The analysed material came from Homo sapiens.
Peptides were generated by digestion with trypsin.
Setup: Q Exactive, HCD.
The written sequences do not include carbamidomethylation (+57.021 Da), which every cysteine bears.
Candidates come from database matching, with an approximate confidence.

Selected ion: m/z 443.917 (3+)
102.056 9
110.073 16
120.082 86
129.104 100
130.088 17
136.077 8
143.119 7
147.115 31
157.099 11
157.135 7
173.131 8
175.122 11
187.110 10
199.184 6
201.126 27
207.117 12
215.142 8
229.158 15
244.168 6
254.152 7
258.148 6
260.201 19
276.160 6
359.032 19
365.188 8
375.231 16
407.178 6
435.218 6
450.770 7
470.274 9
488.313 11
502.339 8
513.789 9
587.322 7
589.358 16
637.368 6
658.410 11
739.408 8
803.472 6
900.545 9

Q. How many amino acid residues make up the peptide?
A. The peptide is 12 residues long.

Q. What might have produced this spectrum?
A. GVFSSLNHIVEK
How sure: secure

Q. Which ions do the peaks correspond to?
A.
ion	m/z
E immonium	102.06
H immonium	110.07
F immonium	120.08
a(2)	129.10
y(1)-NH3	130.09
y(1)	147.12
b(2)	157.10
internal SL-CO	173.13
internal SL	201.13
y(2)-H2O	258.15
y(2)	276.16
y(3)	375.23
y(8)++	470.27
y(4)	488.31
y(9)++	513.79
y(10)++	587.32
y(6)	739.41

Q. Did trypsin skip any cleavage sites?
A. No site was missed.

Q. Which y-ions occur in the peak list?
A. y1, y2, y3, y4, y6, y8, y9 and y10.

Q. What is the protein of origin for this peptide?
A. Integrator complex subunit 3 (INTS3, Q68E01), residues 456 to 467.

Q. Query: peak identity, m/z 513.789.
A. m/z 513.789 represents y(9)++, namely the last 9 residues (SSLNHIVEK), charge 2+.